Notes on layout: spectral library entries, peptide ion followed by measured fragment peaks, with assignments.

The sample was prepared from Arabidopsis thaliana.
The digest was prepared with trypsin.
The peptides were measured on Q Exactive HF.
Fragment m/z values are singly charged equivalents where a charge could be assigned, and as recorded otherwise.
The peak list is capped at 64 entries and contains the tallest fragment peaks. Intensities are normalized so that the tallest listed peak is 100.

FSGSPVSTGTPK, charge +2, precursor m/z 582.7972
84.045	9	?
84.081	27	imm. K-17
86.097	54	?
87.056	7	?
101.071	11	?
110.072	15	?
120.081	64	imm. F
129.102	57	y1-18
130.086	10	y1-17
136.076	14	?
147.076	8	?
147.113	26	y1
157.134	58	?
171.149	11	?
173.129	12	?
175.071	9	?
175.119	21	?
185.129	20	?
199.144	7	?
201.124	9	?
207.113	32	a2
215.139	8	?
216.134	11	?
235.107	27	b2
244.165	15	y2
246.181	8	?
258.144	8	?
274.116	11	b3-18
292.130	9	b3
317.193	15	?
361.149	7	b4-18
379.160	7	b4
390.163	8	?
430.276	29	?
439.697	16	?
458.736	11	?
490.734	19	?
503.288	9	y5
518.307	33	?
543.363	24	?
550.798	9	?
558.242	9	?
567.250	16	?
573.239	10	?
590.316	13	y6
671.418	31	?
704.383	13	?
742.463	9	?
786.436	75	y8
833.421	16	?
849.451	10	?
873.481	9	y9
878.396	8	?
916.459	17	?
930.487	31	y10
965.428	13	?
980.458	30	?
986.451	8	?
1017.517	16	y11
1103.468	11	?
1134.481	11	?
1146.499	12	?
1146.585	12	?
1163.620	100	?
Probability: 99%

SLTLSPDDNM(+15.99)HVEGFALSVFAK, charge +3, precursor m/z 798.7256
169.133	2	?
173.128	36	a2
187.144	13	LT-28 internal
197.129	2	LT-18 internal
200.139	2	y2-18
201.123	23	b2
215.139	10	LT internal
218.150	6	y2
256.166	2	?
257.146	3	?
284.160	25	b3-18
302.171	28	b3
353.182	3	?
365.219	12	y3
369.249	5	?
371.191	4	?
389.202	2	?
397.245	10	b4-18
415.254	2	b4
464.287	3	y4
466.266	3	?
484.276	5	b5-18
502.291	3	b5
551.319	7	y5
615.246	2	?
660.646	2	?
664.405	4	y6
715.308	3	?
726.013	2	?
726.245	2	?
726.374	2	y13(2+)
735.443	3	y7
749.817	2	?
815.353	2	?
816.357	2	?
825.315	3	?
898.413	4	y16(2+)
912.345	2	?
916.436	2	?
938.936	2	?
939.538	6	y9
940.521	2	?
954.359	2	?
981.462	3	y18-18(2+)
1015.001	3	?
1068.572	13	y10
1167.642	7	y11
1304.689	6	y12
1411.589	5	?
1429.582	2	?
1565.772	7	y14
1680.810	8	y15
1828.885	27	y17-64
1874.880	5	y17-18
1892.883	100	y17
1898.876	2	?
1915.916	23	y18-64
1962.894	2	y18-17
1963.889	4	y18-17 iso1
1979.913	67	y18
2074.984	2	y19-18
2092.997	18	y19
2130.035	5	?
2194.047	17	y20
Probability: 99%

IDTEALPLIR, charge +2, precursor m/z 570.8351
84.045	11	imm. E-18
84.081	23	?
86.097	100	imm. L/I
101.071	11	?
102.055	9	imm. E
120.081	26	?
129.102	58	?
136.076	12	?
147.113	8	?
157.134	5	?
173.129	5	?
175.119	14	y1
179.049	11	?
183.113	22	?
183.150	6	?
185.092	7	?
185.129	5	?
190.053	4	?
199.181	7	?
201.123	16	a2
203.103	6	?
211.144	5	?
215.140	7	?
217.081	6	?
229.118	26	b2
231.097	10	?
256.128	4	?
260.197	4	?
272.171	6	?
289.096	7	?
290.080	8	?
302.134	9	TEA internal
307.107	5	?
312.156	8	b3-18
332.125	7	?
344.199	5	?
395.193	9	?
417.161	6	DTEA internal
423.186	8	?
442.746	4	?
476.244	7	?
498.341	41	y4
505.293	6	y9-18(2+)
601.369	11	?
607.270	5	?
611.424	15	y5
678.322	13	?
682.462	33	y6
697.346	5	?
702.341	8	?
720.355	5	?
729.340	5	?
811.503	45	y7
884.490	5	?
912.556	22	y8
1027.578	22	y9
1085.495	7	?
1232.566	8	?
1261.552	8	?
1264.620	16	?
1345.644	10	?
1375.651	10	?
1417.681	6	?
1475.692	75	?
Probability: 99%

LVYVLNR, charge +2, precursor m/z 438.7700
70.066	7	?
72.081	30	imm. V
74.061	1	?
83.374	1	?
84.081	4	?
86.097	100	imm. L/I
88.040	1	?
105.066	3	?
110.072	2	?
120.081	29	?
129.102	9	?
130.086	5	?
136.076	37	imm. Y
143.118	3	?
145.097	7	?
147.113	8	?
157.133	3	?
165.102	5	?
173.092	8	?
173.128	3	?
175.119	10	y1
185.165	99	a2
187.108	5	?
199.180	9	?
201.124	3	?
211.107	2	?
213.159	30	b2
216.098	3	?
217.133	1	?
227.139	2	?
228.135	2	LN internal
229.119	2	?
233.165	3	?
235.144	14	VY-28 internal
244.129	9	?
245.129	6	?
249.105	3	?
249.159	10	?
263.140	5	VY internal
272.136	4	y2-17
277.100	4	?
287.163	2	?
289.162	4	y2
294.126	12	?
310.175	7	?
322.122	3	?
331.201	1	?
332.693	2	y5(2+)
376.222	3	b3
385.218	3	y3-17
402.245	25	y3
408.194	1	?
416.261	1	?
422.224	1	?
501.314	23	y4
520.289	12	?
529.285	1	?
554.295	14	?
602.345	6	?
647.352	3	y5-17
650.335	1	?
664.377	79	y5
704.406	4	?
763.450	5	y6
Probability: 99%

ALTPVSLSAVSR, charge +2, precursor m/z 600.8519
86.097	25	imm. L/I
120.081	4	?
129.102	3	?
136.076	32	?
147.113	1	?
157.134	16	a2
169.134	15	PV-28 internal
171.113	3	AV internal
173.129	1	?
175.119	10	y1
181.097	3	TP-18 internal
185.128	34	b2
197.128	12	PV internal
199.108	4	TP internal
199.181	12	?
215.139	5	LT internal
227.176	8	?
240.171	1	?
241.153	1	?
242.150	2	?
243.135	3	?
249.160	37	?
271.177	2	?
277.154	19	?
280.166	3	TPV-18 internal
284.161	3	PVS internal
286.176	12	b3
298.176	3	TPV internal
347.230	2	?
348.191	4	?
356.217	6	?
432.256	3	y4
458.339	1	?
494.297	3	?
519.288	11	y5
567.288	2	?
632.373	6	y6
719.405	43	y7
730.349	5	?
731.352	7	?
781.369	7	?
782.384	1	?
818.471	14	y8
843.440	1	?
844.437	6	?
852.409	12	?
897.514	5	y9-18
915.525	100	y9
923.445	32	?
972.493	3	?
973.480	11	?
974.468	2	?
998.564	15	y10-18
1016.573	25	y10
1036.527	1	?
1086.574	3	?
1182.688	8	?
Probability: 99%

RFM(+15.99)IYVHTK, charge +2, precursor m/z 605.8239
84.081	9	imm. K-17
86.097	11	imm. L/I
110.072	20	imm. H
129.102	12	y1-18
130.086	3	y1-17
136.076	3	imm. Y
147.113	8	y1
161.092	3	?
171.149	2	?
175.119	4	?
183.149	2	?
185.165	2	?
187.144	4	?
189.087	4	?
215.138	2	?
226.155	2	?
230.150	5	y2-18
239.113	3	?
248.160	17	y2
272.172	3	?
275.171	2	?
276.182	2	a2
284.160	3	?
321.229	5	?
339.239	5	?
367.208	5	y3-18
373.208	6	?
385.218	7	y3
596.259	2	?
596.360	2	?
694.335	2	?
727.357	4	b5
734.439	2	?
762.430	6	b6-64
798.432	4	a6
806.389	2	?
826.427	18	b6
852.411	2	?
870.508	3	?
871.505	15	?
884.416	2	?
899.489	12	b7-64
909.431	7	?
935.492	7	a7
956.506	2	?
963.486	23	b7
968.446	3	?
982.517	2	?
984.598	2	?
1000.536	8	b8-64
1018.538	6	?
1020.510	5	?
1022.516	2	?
1036.542	2	a8
1046.521	3	b8-18
1064.535	15	b8
1081.651	2	?
1082.543	5	?
1110.614	4	?
1128.630	22	?
1146.641	49	?
1174.617	7	?
1192.623	40	?
1210.634	100	precursor
Probability: 99%